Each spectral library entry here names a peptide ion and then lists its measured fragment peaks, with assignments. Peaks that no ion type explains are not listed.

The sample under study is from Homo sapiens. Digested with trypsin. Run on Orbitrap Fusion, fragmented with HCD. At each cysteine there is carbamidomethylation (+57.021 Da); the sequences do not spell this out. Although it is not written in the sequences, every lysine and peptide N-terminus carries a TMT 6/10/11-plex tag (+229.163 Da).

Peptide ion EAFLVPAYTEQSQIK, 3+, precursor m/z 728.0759
120.0798  5.3 (imm F)
136.0753  27.7 (imm Y)
230.1694  100.0 (intact tag)
332.1588  9.5 (PAY internal)
359.2083  4.8 (b1)
376.2748  79.8 (y1)
430.2480  12.5 (b2)
489.3590  35.1 (y2)
549.3240  5.8 (a3)
577.3162  39.5 (b3)
617.4145  16.0 (y3)
662.4034  9.0 (a4)
690.4009  76.9 (b4)
704.4473  27.4 (y4)
789.4689  75.8 (b5)
815.4767  5.6 (y5-NH3)
957.5641  11.6 (b7)
Chance of being right: 0.99

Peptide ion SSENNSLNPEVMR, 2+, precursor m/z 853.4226
158.0919  10.4 (y1-NH3)
175.1185  100.0 (y1)
199.1070  12.9 (PE-CO internal)
212.1025  15.4 (NP internal)
227.1024  46.6 (PE internal)
230.1695  96.5 (intact tag)
289.1331  26.0 (y2-NH3)
289.2059  28.2 (a1)
306.1592  19.7 (y2)
317.2007  41.1 (b1)
326.1694  34.4 (PEV internal)
341.1438  12.9 (NPE internal)
376.2382  14.3 (a2)
388.2047  13.7 (y3-NH3)
404.2343  21.6 (b2)
405.2278  57.1 (y3)
457.2076  8.0 (PEVM internal)
505.2817  18.0 (a3)
533.2758  35.1 (b3)
614.2955  33.3 (y5-NH3)
631.3221  58.7 (y5)
647.3184  26.6 (b4)
728.3400  22.7 (y6-NH3)
733.3651  10.0 (a5)
745.3631  24.3 (y6)
761.3608  38.5 (b5)
820.3969  22.0 (a6)
830.3868  19.7 (b6-H2O)
844.9115  41.5 (p-NH3++)
848.3945  68.7 (b6)
858.4448  13.5 (y7)
943.4621  10.6 (b7-H2O)
945.4802  22.0 (y8)
961.4762  41.0 (b7)
1042.5013  12.6 (y9-NH3)
1047.5233  14.3 (a8)
1057.5044  8.2 (b8-H2O)
1058.4897  15.5 (b8-NH3)
1059.5115  26.5 (y9)
1075.5223  86.7 (b8)
1156.5426  10.8 (y10-NH3)
1173.5654  39.4 (y10)
1284.5879  9.0 (b10-NH3)
1301.6155  17.1 (b10)
1302.6058  22.4 (y11)
1389.6368  29.9 (y12)
1400.6874  8.0 (b11)
Chance of being right: 0.99

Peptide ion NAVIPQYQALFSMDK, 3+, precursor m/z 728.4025
120.0805  14.6 (imm F)
136.0756  37.9 (imm Y)
172.1082  2.3 (QA-CO internal)
198.1239  5.0 (PQ-CO internal)
200.1025  2.2 (QA internal)
226.1183  30.4 (PQ internal)
230.1696  24.5 (intact tag)
292.1293  9.0 (QY internal)
344.2128  3.0 (b1)
363.1653  3.9 (YQA internal)
376.2747  35.1 (y1)
387.2537  2.4 (a2)
389.1808  7.5 (PQY internal)
415.2491  14.2 (b2)
486.3217  6.3 (a3)
491.3021  16.3 (y2)
514.3174  49.7 (b3)
517.2389  11.2 (PQYQ internal)
588.2736  3.7 (PQYQA internal)
599.4102  4.3 (a4)
622.3448  12.7 (y3)
627.4016  100.0 (b4)
709.3728  24.3 (y4)
724.4473  2.7 (b5)
852.5143  25.1 (b6)
856.4412  19.9 (y5)
969.5245  6.1 (y6)
1015.5814  6.3 (b7)
1040.5624  5.5 (y7)
Chance of being right: 0.99

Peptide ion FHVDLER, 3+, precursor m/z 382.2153
120.0805  7.5 (imm F)
158.0923  8.6 (y1-NH3)
175.1184  57.3 (y1)
201.1229  16.1 (DL-CO internal)
215.1023  3.3 (VD internal)
215.1403  3.8 (LE-CO internal)
229.1183  8.4 (DL internal)
230.1696  58.5 (intact tag)
237.1329  2.8 (HV internal)
243.1315  4.2 (LE internal)
257.6514  17.4 (b2++)
287.1346  9.8 (y2-NH3)
304.1613  11.5 (y2)
349.2430  36.0 (a1)
358.1606  4.2 (DLE internal)
364.6976  11.9 (b4++)
377.2375  100.0 (b1)
384.7033  5.1 (y6++)
400.2212  3.3 (y3-NH3)
417.2440  46.0 (y3)
486.3010  23.5 (a2)
514.2968  57.9 (b2)
532.2707  70.5 (y4)
631.3409  21.1 (y5)
768.3975  2.4 (y6)
Chance of being right: 0.99

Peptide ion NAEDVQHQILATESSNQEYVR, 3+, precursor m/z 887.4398
175.1183  25.1 (y1)
230.1692  17.7 (intact tag)
266.1240  26.7 (QH internal)
344.2142  7.4 (b1)
437.2498  10.1 (y3)
512.2547  48.4 (b7++)
544.2916  11.3 (b3)
567.7707  9.1 (b8-NH3++)
576.2831  89.1 (b8++)
632.8251  13.0 (b9++)
659.3168  100.0 (b4)
758.3869  57.2 (b5)
775.4135  12.0 (b12++)
895.4211  8.4 (y7)
982.4537  25.8 (y8)
1023.5092  10.8 (b7)
1111.4987  17.8 (y9)
1212.5457  36.7 (y10)
1265.5809  6.4 (y11-H2O)
1283.5823  53.2 (y11)
1396.6665  55.5 (y12)
1509.7448  34.2 (y13)
1637.8148  11.8 (y14)
Chance of being right: 0.99

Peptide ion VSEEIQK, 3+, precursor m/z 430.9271
230.1697  46.5 (intact tag)
242.1484  3.2 (IQ internal)
244.1576  14.5 (y2-NH3++)
252.6704  3.3 (y2++)
301.2433  9.2 (a1)
329.2373  24.9 (b1)
359.2444  3.5 (y1-NH3)
376.2753  90.3 (y1)
398.2590  8.1 (b2-H2O)
416.2701  29.9 (b2)
487.3070  49.9 (y2-NH3)
504.3334  82.2 (y2)
517.3185  21.9 (a3)
527.3011  6.0 (b3-H2O)
545.3115  73.0 (b3)
617.4152  8.0 (y3)
646.3597  41.2 (a4)
674.3549  100.0 (b4)
759.4412  3.6 (a5)
787.4362  3.7 (b5)
Chance of being right: 0.99